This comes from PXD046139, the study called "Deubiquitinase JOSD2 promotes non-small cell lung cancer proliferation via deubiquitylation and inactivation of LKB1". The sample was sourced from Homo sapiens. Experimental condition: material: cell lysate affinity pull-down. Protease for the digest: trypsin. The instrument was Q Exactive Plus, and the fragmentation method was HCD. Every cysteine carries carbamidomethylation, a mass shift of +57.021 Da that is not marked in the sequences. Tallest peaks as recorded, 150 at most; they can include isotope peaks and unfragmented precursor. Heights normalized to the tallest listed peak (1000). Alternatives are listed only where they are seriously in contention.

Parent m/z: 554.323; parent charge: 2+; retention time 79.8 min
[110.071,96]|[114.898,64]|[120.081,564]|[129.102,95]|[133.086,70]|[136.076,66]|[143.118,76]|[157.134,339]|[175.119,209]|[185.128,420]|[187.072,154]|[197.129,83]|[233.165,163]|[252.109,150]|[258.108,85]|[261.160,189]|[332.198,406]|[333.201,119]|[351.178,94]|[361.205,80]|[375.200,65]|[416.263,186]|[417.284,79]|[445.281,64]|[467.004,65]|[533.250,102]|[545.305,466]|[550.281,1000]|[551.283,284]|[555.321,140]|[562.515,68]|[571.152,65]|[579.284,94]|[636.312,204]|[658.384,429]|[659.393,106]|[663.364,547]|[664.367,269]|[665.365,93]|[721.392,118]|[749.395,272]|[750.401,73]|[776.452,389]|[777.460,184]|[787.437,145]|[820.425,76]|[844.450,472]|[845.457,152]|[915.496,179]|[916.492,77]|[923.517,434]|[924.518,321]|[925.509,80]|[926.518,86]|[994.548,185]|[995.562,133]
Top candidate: IAFLLPMFR (prob. 99%)
Modifications: none
Chemical formula: C55H86N12O10S
Calculated monoisotopic mass: 1106.6311 Da
Matched intensity: 57%
Cleavages seen: 6 of 8
Termini: one end was not made by the enzyme
Residues the ladder does not order: P6-F8
Annotation: y1+ = 175.119, y4+ = 550.281, y5+ = 663.364, y6+ = 776.452, y7+ = 923.517, y8+ = 994.548, b2+ = 185.128, b3+ = 332.198, b4+ = 445.281, y4-NH3+ = 533.250, a2+ = 157.134, a4+ = 417.284, int FL-CO = 233.165, int FL = 261.160, imm(F) = 120.081, b3+ isotope = 333.201, y4+ isotope = 551.283, y5+ isotope = 664.367, y5+ 2nd isotope = 665.365, y6+ isotope = 777.460, y7+ isotope = 924.518